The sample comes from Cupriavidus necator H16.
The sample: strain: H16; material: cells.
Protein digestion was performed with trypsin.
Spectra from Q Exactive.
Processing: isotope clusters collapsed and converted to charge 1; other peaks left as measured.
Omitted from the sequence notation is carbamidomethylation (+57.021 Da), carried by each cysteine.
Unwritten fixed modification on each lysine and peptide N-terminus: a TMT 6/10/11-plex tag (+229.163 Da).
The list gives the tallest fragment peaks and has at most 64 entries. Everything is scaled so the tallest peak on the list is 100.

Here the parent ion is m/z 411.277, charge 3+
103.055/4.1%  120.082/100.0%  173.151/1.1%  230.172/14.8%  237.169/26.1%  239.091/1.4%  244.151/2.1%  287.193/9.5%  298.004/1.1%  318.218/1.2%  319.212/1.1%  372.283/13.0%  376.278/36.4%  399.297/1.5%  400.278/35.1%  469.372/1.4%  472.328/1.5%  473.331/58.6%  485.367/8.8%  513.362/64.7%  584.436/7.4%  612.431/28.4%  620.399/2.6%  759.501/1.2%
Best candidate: GILVFPK (99%)
PTMs: only the fixed ones
Calculated mass: 1230.8106 Da
Explained intensity: 96%
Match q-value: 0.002
Taxon: Cupriavidus necator
Stretches of unproven order: none
Interpreted peaks: 120.082 Imm-F | 230.172 whole tag | 237.169 y2^2 | 287.193 b1 | 372.283 a2 | 376.278 y1 | 400.278 b2 | 473.331 y2 | 485.367 a3 | 513.362 b3 | 584.436 a4 | 612.431 b4 | 620.399 y3 | 759.501 b5